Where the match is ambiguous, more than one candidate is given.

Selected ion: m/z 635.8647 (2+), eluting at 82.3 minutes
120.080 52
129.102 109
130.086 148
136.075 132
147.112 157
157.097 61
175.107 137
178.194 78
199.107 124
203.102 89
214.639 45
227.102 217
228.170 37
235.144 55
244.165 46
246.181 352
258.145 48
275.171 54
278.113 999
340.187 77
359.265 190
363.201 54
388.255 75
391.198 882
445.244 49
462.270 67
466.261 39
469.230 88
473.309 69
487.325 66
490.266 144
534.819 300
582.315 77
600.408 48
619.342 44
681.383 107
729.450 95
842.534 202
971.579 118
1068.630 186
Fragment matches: 129.102 is y1-H2O, 130.086 is y1-NH3, 147.112 is y1, 175.107 is a2, 203.102 is b2, 258.145 is y2-NH3, 275.171 is y2, 340.187 is int PEL, 388.255 is y3, 469.230 is int PELE, 487.325 is y4, 534.819 is y9^2, 582.315 is int PELEI, 600.408 is y5, 681.383 is int PELEIV, 729.450 is y6, 842.534 is y7, 971.579 is y8, 1068.630 is y9
Best hit: TTPELEIVLQK, probability 99%
Mods: none; Calculated mass: 1269.7180 Da; Explained intensity: 37%; Cleavages seen: 9 of 10; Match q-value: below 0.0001; From protein: Elongator complex protein 1 (ELP1, O95163); Species: Homo sapiens; Neutral mass: 1269.715 Da; Order not fixed by the main ion series: none

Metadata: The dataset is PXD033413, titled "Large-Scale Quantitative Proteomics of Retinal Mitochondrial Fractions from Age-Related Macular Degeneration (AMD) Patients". Sample: Homo sapiens. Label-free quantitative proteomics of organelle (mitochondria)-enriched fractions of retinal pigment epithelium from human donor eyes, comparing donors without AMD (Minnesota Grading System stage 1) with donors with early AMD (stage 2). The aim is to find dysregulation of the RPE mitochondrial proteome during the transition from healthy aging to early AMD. Experimental condition: material: retinal pigment epithelium, organelle-enriched fraction; clinical group: no AMD (Minnesota Grading System stage 1). The proteins were cleaved with trypsin. Mass spectrometer: Orbitrap Fusion Lumos.